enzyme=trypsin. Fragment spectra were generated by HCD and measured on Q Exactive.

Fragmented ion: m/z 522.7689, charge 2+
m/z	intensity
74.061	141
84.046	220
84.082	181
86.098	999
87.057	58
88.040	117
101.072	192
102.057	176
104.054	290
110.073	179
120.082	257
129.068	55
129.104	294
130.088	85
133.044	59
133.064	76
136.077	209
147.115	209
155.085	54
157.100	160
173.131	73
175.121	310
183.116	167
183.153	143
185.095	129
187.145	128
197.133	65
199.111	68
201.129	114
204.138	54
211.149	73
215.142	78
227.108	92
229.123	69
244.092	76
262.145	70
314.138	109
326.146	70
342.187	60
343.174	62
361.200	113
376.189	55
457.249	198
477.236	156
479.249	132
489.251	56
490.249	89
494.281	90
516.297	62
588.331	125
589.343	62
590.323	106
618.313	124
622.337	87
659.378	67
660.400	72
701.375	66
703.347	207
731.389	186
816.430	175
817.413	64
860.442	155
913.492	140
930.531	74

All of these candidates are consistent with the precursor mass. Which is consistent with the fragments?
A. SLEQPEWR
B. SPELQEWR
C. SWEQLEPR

Answer: B
Ion matches (b and y): 4 for A, 8 for B and 2 for C.

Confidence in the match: 99%
Fragment matches: {"imm. E-H2O": 84.046, "imm. L/I": 86.098, "imm. Q": 101.072, "imm. E": 102.057, "a2": 157.100, "y1": 175.121, "b2": 185.095, "b3": 314.138, "y2": 361.200, "y7++": 479.249, "y3": 490.249, "y4": 618.313, "y5": 731.389, "y6": 860.442}